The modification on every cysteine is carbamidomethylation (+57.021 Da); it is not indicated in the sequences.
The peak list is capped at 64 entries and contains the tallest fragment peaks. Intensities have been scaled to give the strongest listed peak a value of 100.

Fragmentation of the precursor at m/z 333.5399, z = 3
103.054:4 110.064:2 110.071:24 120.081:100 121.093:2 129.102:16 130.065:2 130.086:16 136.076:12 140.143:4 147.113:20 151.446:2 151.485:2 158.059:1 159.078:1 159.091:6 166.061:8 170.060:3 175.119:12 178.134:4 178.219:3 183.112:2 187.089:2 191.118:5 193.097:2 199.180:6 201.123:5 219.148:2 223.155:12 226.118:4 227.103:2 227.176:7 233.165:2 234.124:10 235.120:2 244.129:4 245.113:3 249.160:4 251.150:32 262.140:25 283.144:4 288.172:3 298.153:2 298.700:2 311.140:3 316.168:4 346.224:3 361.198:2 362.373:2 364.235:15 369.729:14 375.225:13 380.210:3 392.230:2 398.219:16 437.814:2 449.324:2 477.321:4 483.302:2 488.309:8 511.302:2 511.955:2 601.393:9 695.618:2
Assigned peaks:
  147.11 y1
  262.14 y2
  375.23 y3
  488.31 y4
  601.39 y5
  369.73 y6(2+)
  398.22 b3
  511.30 b4
  129.10 y1-H2O
  130.09 y1-NH3
  244.13 y2-H2O
  245.11 y2-NH3
  380.21 b3-H2O
  233.17 a2
  199.18 LL-CO internal
  223.16 LH-CO internal
  227.18 LL internal
  251.15 LH internal
  364.24 LHL internal
  477.32 LHLL internal
  110.07 imm H
  120.08 imm F
Suggested sequence: FLHLLLDK
Match confidence: confident
Modifications: none
Elemental formula: C49H79N11O11
Monoisotopic mass: 997.5961 Da
Intensity explained: 71%
Bond coverage: 6 of 7
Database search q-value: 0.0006
From protein: Dedicator of cytokinesis protein 7 (DOCK7, Q96N67)
Position in protein: 788-795
Protein's organism: Homo sapiens
Observed mass: 997.598 Da

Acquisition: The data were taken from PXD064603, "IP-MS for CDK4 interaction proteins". Biological source: Homo sapiens. Flag immunoprecipitation-mass spectrometry was used to find proteins that interact with CDK4, seeking deubiquitinases that control CDK4 stability. HEK-293T cells were transfected with Flag-tagged CDK4 or an empty Flag vector and the anti-Flag pull-downs were compared. The sample: strain: HEK-293T; material: cells; genotype: Flag empty vector; treatment: anti-Flag immunoprecipitation; time: 48 h after transfection; extract: Flag M2-agarose pull-down, SDS-PAGE. The peptides result from digestion with trypsin. The instrument was Orbitrap Fusion Lumos, and the fragmentation method was HCD.